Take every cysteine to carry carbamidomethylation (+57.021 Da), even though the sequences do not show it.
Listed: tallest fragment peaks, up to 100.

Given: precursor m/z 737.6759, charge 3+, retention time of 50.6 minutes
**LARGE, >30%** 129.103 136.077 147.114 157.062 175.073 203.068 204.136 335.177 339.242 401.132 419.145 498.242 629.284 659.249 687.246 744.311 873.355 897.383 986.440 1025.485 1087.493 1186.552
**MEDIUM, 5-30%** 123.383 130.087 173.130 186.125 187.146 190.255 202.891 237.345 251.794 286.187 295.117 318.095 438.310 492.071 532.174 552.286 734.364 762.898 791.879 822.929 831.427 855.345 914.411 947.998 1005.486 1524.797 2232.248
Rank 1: SDDTMHPLKVTLEDMYMGK
How sure: very high, 99%
Matched intensity: 80%
Cleavages seen: 16 of 18
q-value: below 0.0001
From protein: DnaJ homolog subfamily A member 2-like (LOC113501015, A0A7E5WAV9)
Ion assignments: {"129.103": "y1-H2O", "130.087": "y1-NH3", "136.077": "imm(Y)", "147.114": "y1", "175.073": "a2", "186.125": "y2-H2O", "203.068": "b2", "204.136": "y2", "318.095": "b3", "335.177": "y3", "339.242": "int PLK", "401.132": "b4-H2O", "419.145": "b4", "438.310": "int PLKV", "498.242": "y4", "532.174": "b5-H2O", "629.284": "y5", "659.249": "a6", "687.246": "b6", "734.364": "b13^2+", "744.311": "y6", "762.898": "y13^2+", "791.879": "b14^2+", "831.427": "y14^2+", "855.345": "y7-H2O", "873.355": "y7", "897.383": "b8", "986.440": "y8", "1025.485": "b9", "1087.493": "y9", "1186.552": "y10", "1524.797": "y13"}

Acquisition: This one is from Trichoplusia ni. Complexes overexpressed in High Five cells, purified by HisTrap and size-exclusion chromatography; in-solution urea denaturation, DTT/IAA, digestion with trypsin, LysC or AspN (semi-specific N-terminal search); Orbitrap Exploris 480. Recorded for this sample: strain: High Five cells; material: purified recombinant human UBR4/KCMF1/CALM1 complex with copurified insect proteins; extract: HisTrap affinity and size-exclusion purification. The sample was digested using trypsin. Mass spectrometer Orbitrap Exploris 480, fragmentation HCD.